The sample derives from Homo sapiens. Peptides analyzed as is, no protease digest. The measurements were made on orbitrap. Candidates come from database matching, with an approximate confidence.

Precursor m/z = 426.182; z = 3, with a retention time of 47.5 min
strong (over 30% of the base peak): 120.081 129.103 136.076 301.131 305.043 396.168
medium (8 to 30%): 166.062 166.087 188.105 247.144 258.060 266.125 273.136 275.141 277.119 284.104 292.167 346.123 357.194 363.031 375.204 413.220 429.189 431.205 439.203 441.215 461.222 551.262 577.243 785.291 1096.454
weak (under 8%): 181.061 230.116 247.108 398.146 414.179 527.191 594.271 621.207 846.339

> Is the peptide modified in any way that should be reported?
Yes, list oxidation on M3.

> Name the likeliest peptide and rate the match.
KYM(ox)EDYHQF - very high

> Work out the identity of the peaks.
120.081: imm. F, 136.076: imm. Y, 375.204: b3-CH4SO, 439.203: b3, 166.087: y1, 577.243: y4-NH3, 292.167: b2, 431.205: y3, 429.189: internal-YHQ, 277.119: y2-NH3, 275.141: b2-NH3, 414.179: y3-NH3, 594.271: y4, 846.339: b6